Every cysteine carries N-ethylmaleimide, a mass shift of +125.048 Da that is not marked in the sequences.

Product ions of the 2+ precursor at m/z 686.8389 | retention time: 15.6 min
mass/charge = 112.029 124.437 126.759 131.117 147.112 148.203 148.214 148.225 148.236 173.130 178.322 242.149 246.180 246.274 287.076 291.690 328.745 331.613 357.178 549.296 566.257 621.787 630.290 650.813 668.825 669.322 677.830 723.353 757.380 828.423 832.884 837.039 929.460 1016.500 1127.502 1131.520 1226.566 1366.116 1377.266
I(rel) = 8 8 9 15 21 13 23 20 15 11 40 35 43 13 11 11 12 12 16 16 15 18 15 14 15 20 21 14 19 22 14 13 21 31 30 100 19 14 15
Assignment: LQDSTAAHTSDVK, 0.99
PTMs: none
Mass error: +0.2 ppm
Intensity explained: 59%
Bond coverage: 9 of 12
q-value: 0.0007
Precursor neutral mass: 1371.663 Da
Order taken from the database: A7-H8, T9-D11
Peaks accounted for:
| m/z | ion |
|---|---|
| 147.112 | y1 |
| 246.180 | y2 |
| 549.296 | y5 |
| 757.380 | y7 |
| 828.423 | y8 |
| 929.460 | y9 |
| 1016.500 | y10 |
| 1131.520 | y11 |
| 566.257 | y11++ |
| 630.290 | y12++ |
| 242.149 | b2 |
| 357.178 | b3 |
| 1127.502 | b11 |
| 1226.566 | b12 |
| 621.787 | y12-NH3++ |
| 669.322 | b7-H2O |
| 677.830 | parent-H2O++ |

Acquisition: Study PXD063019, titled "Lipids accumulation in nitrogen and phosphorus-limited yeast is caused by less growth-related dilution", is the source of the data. Species in the dataset: Yarrowia lipolytica and Rhodotorula toruloides. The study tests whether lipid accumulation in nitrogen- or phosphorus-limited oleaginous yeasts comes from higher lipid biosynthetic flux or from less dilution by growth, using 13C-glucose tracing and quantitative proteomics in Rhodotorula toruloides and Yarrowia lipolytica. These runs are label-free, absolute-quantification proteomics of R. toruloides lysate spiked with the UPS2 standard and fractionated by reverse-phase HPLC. Recorded for this sample: strain: IFO0880; material: cells; method: label-free data-dependent acquisition, Orbitrap Fusion Lumos. Proteins were proteolysed with trypsin. Fragmentation: HCD.